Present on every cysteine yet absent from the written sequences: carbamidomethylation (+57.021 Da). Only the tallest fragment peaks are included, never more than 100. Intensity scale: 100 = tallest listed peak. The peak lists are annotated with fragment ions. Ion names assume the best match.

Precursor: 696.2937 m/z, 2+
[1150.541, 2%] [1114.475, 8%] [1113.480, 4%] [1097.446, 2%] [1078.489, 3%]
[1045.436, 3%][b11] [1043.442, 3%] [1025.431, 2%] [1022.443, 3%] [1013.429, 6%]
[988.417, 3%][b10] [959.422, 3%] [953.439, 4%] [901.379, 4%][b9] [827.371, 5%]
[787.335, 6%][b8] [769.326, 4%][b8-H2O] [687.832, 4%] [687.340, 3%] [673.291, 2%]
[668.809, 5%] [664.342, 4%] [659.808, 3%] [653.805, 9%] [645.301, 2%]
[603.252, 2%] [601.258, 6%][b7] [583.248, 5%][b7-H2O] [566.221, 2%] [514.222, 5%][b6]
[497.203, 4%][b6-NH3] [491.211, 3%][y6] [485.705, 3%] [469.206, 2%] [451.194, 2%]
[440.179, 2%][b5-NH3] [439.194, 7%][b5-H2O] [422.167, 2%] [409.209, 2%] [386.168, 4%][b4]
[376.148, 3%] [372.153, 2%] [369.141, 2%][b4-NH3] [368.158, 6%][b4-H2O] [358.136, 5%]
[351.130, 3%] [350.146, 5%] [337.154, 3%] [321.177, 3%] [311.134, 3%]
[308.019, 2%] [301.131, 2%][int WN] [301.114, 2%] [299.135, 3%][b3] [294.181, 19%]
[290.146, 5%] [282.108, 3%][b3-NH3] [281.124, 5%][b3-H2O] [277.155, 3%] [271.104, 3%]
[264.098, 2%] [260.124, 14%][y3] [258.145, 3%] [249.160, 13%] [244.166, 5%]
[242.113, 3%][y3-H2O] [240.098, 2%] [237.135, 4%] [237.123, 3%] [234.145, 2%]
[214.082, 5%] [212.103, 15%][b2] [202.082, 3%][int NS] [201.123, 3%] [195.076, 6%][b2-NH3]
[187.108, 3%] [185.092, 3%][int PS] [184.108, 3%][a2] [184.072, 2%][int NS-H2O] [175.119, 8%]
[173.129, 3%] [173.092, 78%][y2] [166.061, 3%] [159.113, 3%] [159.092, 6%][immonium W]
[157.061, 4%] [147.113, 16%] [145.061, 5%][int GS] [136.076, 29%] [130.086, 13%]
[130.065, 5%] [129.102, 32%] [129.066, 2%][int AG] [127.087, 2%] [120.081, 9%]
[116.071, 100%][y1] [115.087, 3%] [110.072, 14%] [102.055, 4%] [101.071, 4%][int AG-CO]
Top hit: NPSSAGSWNSGSSGP - 0.99
Modifications: none
Theoretical neutral mass: 1390.5749 Da
Cleavages seen: 12 of 14
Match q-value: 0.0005
Organism: Homo sapiens
Termini: one end was not made by the enzyme
Order not shown by the fragments: N1-P2, A5-G6

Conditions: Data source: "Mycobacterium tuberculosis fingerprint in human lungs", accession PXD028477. Species in the dataset: Homo sapiens and Mycobacterium tuberculosis H37Rv. Sample details: material: exhaled breath condensate; extract: total protein, trypsin digest. Enzyme: trypsin. Data were collected on Q Exactive HF-X.